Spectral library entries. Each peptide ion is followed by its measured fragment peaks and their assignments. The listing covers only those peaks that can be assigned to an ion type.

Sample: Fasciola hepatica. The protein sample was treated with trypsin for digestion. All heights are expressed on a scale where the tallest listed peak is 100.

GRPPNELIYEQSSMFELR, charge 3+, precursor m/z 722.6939
136.077	16	Imm-Y
288.205	19	y2
293.115	19	YE internal
417.241	12	y3
421.170	17	YEQ internal
564.313	42	y4
649.343	13	b11++
651.317	34	b6
695.347	27	y5
747.382	9	b7-NH3
764.400	59	b7
782.386	62	y6
849.494	33	a8
869.415	100	y7
877.487	33	b8
980.451	18	y8-NH3
997.473	85	y8
1012.559	9	a9
1040.567	23	b9
1109.507	9	y9-NH3
1126.523	40	y9
1169.600	47	b10
1271.576	11	y10-H2O
1272.536	10	y10-NH3
1289.571	43	y10
1297.628	11	b11
1384.673	17	b12
1584.746	9	b14-H2O
1602.752	10	b14
1952.950	11	y16
2166.048	27	precursor
Confidence in the match: high

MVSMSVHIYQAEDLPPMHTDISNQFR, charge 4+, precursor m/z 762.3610
203.121	39	a2
231.116	29	b2
318.150	10	b3
651.331	13	y5
673.317	12	y11++
746.332	13	b13++
772.362	10	b7
835.910	12	y14++
900.425	10	y15++
939.456	16	y24+++
972.447	14	y25+++
980.482	26	y8
1081.512	11	y18++
1099.545	10	y9-H2O
1117.524	26	y9
1158.559	9	b10-H2O
1176.561	9	b10
1248.572	15	y10
1345.626	17	y11
1442.685	100	y12
1870.874	31	y16
Confidence in the match: high

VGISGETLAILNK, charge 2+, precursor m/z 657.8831
147.114	10	y1
261.159	21	y2
270.180	12	b3
357.218	17	b4
374.238	35	y3
414.239	15	b5
487.324	35	y4
558.368	31	y5
599.339	10	y12-H2O++
648.887	11	precursor-H2O++
828.434	19	b9
901.533	34	y8
941.526	23	b10
958.557	100	y9
1045.585	69	y10
1158.672	21	y11
1215.676	17	y12
Confidence in the match: high

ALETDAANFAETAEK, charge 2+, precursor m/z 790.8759
157.132	29	a2
185.128	29	b2
276.155	6	y2
314.167	24	b3
347.191	24	y3
397.210	10	b4-H2O
448.236	39	y4
512.234	19	b5-H2O
583.269	22	b6-H2O
601.279	22	b6
648.313	39	y6
672.324	15	b7
698.821	12	y13++
755.355	9	y14++
768.363	7	b8-H2O
795.386	32	y7
909.414	19	y8
916.402	13	b9-NH3
933.426	12	b9
980.468	100	y9
1051.521	22	y10
1166.554	24	y11
1267.570	49	y12
Confidence in the match: high

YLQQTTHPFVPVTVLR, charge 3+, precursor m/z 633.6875
136.075	19	Imm-Y
245.131	5	PF internal
249.157	48	a2
277.150	14	b2
340.165	7	TTH internal
342.725	14	y6++
405.218	9	b3
488.324	10	y4
514.314	9	y9++
541.638	11	y14+++
587.384	7	y5
608.311	7	b10++
684.441	47	y6
747.904	6	b13-H2O++
747.924	23	y13++
783.513	12	y7
802.941	17	y14-H2O++
811.952	100	y14++
854.421	7	b7-H2O
868.484	15	y15++
930.580	8	y8
1027.643	52	y9
1116.548	9	b9
1164.681	7	y10
1215.617	7	b10
1366.788	12	y12
1476.824	16	y13-H2O
1604.915	15	y14-H2O
1605.862	28	y14-NH3
Confidence in the match: high